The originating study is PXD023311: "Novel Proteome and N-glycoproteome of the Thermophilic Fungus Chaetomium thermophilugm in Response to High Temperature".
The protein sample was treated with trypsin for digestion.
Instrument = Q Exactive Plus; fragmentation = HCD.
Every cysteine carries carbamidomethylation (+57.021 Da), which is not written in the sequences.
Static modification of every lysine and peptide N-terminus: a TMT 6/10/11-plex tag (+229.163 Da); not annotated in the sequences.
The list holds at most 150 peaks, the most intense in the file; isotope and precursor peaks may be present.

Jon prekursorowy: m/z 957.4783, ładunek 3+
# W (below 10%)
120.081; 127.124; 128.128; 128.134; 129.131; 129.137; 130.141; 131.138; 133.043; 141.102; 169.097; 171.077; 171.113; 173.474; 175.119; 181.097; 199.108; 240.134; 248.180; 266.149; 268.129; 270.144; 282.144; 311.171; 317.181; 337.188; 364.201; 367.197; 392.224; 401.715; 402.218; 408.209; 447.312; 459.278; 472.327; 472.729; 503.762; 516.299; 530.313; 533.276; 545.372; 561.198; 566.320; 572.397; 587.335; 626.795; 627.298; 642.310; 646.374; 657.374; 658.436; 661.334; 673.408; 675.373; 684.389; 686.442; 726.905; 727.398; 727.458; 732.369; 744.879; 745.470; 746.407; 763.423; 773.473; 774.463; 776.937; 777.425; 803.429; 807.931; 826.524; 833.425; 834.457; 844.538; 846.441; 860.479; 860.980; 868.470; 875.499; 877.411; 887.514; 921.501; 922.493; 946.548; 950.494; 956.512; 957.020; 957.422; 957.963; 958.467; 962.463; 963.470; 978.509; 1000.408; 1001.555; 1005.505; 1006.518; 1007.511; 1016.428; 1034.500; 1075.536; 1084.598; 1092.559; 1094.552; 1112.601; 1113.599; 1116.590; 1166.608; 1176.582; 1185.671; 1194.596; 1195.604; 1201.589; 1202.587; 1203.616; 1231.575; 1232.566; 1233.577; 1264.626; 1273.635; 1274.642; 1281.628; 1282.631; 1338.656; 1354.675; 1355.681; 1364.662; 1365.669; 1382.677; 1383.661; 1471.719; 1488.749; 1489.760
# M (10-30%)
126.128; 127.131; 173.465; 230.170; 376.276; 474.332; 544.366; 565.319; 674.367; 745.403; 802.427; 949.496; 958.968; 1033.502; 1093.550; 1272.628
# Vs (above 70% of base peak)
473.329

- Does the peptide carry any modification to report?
  None.

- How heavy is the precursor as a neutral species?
  2869.413 Da = 3 × (m/z − 1.00728).

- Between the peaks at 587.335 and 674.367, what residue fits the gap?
  The gap amounts to 87.032; the matching residue is serine (S) at residue mass 87.032.

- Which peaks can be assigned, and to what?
  - 376.276: y1+ +K
- 473.329: y2+ +P
- 572.397: y3+ +V
- 686.442: y4+ +N
- 773.473: y5+ +S
- 887.514: y6+ +N
- 1001.555: y7+ +N
- 1116.590: y8+ +D
- 1203.616: y9+ +S
- 1488.749: y12+ +PTS
- 744.879: y12++
- 459.278: b3+ +AGT
- 530.313: b4+ +A
- 587.335: b5+ +G
- 674.367: b6+ +S
- 745.403: b7+ +A
- 802.427: b8+ +G
- 949.496: b9+ +F
- 1006.518: b10+ +G
- 1093.550: b11+ +S
- 1194.596: b12+ +T
- 1281.628: b13+ +S
- 1382.677: b14+ +T
- 1272.628: y10-H2O+
- 1471.719: y12-NH3+
- 1075.536: b11-H2O+
- 1176.582: b12-H2O+
- 1364.662: b14-H2O+
- 646.374: a6+
- 921.501: a9+
- 1166.608: a12+
- 1354.675: a14+
- 171.113: TP-CO internal
- 181.097: TP-H2O internal
- 199.108: TP internal
- 311.171: NVP internal
- 120.081: F immonium
- 230.170: whole tag
- 126.128: tag reporter
- 127.124: tag reporter
- 127.131: tag reporter
- 128.128: tag reporter
- 128.134: tag reporter
- 129.131: tag reporter
- 129.137: tag reporter
- 130.141: tag reporter
- 131.138: tag reporter
- 474.332: y2+ isotope
- 675.373: b6+ isotope
- 746.407: b7+ isotope
- 803.429: b8+ isotope
- 950.494: b9+ isotope
- 1094.552: b11+ isotope
- 1195.604: b12+ isotope
- 1273.635: y10-H2O+ isotope
- 1274.642: y10-H2O+ 2nd isotope
- 1282.631: b13+ isotope
- 1355.681: a14+ isotope
- 1365.669: b14-H2O+ isotope
- 1489.760: y12+ isotope

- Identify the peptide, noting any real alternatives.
  1. AGTAGSAGFGSTSTPTSSDNNSNVPK, probability 99%

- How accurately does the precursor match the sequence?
  Expected m/z 957.4771; deviation +1.2 ppm.

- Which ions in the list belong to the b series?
  b3, b4, b5, b6, b7, b8, b9, b10, b11, b12, b13 and b14.